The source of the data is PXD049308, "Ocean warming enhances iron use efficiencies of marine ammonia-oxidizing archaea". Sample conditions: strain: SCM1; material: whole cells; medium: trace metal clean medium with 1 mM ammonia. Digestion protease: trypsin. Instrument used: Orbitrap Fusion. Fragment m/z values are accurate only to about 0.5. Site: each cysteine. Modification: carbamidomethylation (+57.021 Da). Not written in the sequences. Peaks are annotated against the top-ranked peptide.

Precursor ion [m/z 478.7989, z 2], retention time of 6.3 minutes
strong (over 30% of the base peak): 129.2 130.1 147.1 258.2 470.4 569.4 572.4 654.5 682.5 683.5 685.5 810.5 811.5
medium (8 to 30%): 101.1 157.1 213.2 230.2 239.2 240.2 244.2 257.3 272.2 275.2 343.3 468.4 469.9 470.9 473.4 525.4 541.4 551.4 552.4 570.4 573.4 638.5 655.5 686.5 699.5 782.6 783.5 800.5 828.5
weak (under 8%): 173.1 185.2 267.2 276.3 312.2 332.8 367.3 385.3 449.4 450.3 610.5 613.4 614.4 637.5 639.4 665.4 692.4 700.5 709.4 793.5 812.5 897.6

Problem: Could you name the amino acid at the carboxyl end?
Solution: The residue is lysine (K).

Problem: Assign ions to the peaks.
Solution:
ion	m/z
y1+	147.1
y2+	275.2
y7+	800.5
b3+	367.3
b4+	468.4
b5+	569.4
b6+	682.5
b7+	810.5
y2-H2O+	257.3
b4-H2O+	450.3
b5-H2O+	551.4
b6-NH3+	665.4
b7-NH3+	793.5
a1+	129.2
a5+	541.4
y7-H2O+ or a7+	782.6
p-H2O++	469.9
b5+ M+1	570.4
b6+ M+1	683.5

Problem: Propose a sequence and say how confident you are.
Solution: RPLTTLQK, very strong